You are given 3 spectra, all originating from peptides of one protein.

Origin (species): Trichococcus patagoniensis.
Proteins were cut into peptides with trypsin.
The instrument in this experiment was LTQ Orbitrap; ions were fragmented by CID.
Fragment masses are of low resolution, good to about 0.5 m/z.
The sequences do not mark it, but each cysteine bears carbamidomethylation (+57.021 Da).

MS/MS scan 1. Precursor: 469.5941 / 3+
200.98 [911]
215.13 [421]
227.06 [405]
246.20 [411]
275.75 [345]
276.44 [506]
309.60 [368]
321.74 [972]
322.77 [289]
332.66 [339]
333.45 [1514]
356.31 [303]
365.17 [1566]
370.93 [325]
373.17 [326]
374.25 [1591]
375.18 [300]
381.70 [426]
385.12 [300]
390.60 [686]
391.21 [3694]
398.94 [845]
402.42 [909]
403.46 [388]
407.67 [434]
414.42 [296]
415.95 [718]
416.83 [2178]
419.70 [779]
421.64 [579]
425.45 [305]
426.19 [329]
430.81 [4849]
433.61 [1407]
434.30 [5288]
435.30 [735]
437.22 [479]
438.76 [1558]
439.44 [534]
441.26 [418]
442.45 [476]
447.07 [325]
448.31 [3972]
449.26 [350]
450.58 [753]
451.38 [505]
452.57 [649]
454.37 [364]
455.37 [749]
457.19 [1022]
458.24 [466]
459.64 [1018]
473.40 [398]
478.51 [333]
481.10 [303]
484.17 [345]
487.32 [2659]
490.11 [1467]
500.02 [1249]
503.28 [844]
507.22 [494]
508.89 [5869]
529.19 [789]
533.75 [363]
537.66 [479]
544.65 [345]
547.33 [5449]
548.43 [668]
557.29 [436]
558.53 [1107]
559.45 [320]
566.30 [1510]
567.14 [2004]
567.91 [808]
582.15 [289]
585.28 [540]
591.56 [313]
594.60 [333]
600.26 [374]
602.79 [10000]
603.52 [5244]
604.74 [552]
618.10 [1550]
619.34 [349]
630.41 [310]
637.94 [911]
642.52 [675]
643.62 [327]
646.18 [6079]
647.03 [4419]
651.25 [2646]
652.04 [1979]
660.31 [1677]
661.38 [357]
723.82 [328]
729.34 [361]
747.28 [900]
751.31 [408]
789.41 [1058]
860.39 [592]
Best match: M[Oxidation]KDVKEIITSAR
Match confidence: almost certain
Fragment matches:
246.20: y2
434.30: y4
547.33: y5
660.31: y6
789.41: y7
459.64: y8++
508.89: y9++
566.30: y10++
391.21: b3
490.11: b4
747.28: b6
860.39: b7
430.81: b7++
487.32: b8++
500.02: y9-H2O++
365.17: b6-H2O++
374.25: b6++ or b3-NH3
435.30: y4 M+1
548.43: y5 M+1
661.38: y6 M+1

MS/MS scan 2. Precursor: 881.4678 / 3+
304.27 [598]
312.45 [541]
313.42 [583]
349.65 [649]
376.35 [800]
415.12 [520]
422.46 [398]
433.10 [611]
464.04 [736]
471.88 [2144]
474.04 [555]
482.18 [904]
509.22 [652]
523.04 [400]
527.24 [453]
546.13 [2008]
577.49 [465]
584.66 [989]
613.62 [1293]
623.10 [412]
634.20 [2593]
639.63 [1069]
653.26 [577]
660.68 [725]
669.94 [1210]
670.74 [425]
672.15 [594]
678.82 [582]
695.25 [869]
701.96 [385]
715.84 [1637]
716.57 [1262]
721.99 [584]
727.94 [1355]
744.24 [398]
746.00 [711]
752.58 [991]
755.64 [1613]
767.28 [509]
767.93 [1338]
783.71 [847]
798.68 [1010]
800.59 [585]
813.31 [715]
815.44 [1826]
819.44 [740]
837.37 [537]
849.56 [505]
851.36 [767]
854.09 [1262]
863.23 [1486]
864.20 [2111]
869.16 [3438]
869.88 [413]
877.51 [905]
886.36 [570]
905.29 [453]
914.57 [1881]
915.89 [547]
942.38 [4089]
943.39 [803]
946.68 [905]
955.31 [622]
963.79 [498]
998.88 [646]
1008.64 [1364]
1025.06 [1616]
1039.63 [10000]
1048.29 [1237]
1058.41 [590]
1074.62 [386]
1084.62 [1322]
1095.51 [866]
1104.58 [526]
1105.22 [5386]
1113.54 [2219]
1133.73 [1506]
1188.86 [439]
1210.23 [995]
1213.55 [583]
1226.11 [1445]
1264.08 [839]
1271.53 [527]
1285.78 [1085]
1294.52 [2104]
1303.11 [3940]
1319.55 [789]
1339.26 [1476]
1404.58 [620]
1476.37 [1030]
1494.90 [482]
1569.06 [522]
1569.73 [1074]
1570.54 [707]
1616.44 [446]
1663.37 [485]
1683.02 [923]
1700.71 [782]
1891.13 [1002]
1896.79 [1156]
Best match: FGDDPAIVGGIALLDDMPVTVIGTQK
Match confidence: almost certain
Fragment matches:
433.10: y4
546.13: y5
942.38: y9
471.88: y9++
914.57: y18++
963.79: y19++
1104.58: y22++
815.44: b8
1113.54: b12
613.62: b13++
727.94: b15++
1569.73: b16
1700.71: b17
1896.79: b19
415.12: y4-H2O
1039.63: b21-H2O++
1095.51: y22-H2O++ or b12-H2O
943.39: y9 M+1
1570.54: b16 M+1

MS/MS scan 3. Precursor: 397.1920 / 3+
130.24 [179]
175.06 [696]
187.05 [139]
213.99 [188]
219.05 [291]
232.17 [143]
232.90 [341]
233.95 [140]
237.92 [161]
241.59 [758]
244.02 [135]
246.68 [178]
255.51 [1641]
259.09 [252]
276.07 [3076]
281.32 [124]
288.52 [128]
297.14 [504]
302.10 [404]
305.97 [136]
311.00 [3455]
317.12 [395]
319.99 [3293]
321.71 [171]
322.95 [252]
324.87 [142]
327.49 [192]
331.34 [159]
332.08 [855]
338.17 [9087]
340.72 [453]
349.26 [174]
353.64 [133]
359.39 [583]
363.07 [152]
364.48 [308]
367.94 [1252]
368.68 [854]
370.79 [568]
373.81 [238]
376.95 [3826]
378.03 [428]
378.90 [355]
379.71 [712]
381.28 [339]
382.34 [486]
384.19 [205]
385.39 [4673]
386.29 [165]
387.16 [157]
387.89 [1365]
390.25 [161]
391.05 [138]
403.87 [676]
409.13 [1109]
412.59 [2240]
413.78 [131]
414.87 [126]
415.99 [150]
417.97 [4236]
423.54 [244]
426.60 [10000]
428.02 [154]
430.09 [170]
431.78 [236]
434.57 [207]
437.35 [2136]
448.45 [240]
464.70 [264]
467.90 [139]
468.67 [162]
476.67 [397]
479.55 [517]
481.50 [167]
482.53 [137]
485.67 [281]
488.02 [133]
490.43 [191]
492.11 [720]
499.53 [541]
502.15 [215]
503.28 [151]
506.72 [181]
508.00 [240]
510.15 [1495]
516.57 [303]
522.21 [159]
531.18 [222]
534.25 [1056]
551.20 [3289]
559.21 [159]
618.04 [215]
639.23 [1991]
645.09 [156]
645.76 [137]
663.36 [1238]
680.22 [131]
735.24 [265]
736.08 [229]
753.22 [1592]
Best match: GHDVTENVYR
Match confidence: almost certain
Fragment matches:
175.06: y1
338.17: y2
437.35: y3
551.20: y4
276.07: y4++
340.72: y5++
409.13: b4
510.15: b5
255.51: b5++
639.23: b6
319.99: b6++
753.22: b7
376.95: b7++
426.60: b8++
534.25: y4-NH3
735.24: b7-H2O
332.08: y5-NH3++ or y5-H2O++

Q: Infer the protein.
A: acetyl-CoA carboxytransferase (C8U37_10969, A0A2T5IKF8).

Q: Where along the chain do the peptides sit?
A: MKDVKEIITSAR (1-12), FGDDPAIVGGIALLDDMPVTVIGTQK (39-64), GHDVTENVYR (65-74).

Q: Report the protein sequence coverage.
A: 48 of 260 amino acid residues (18%).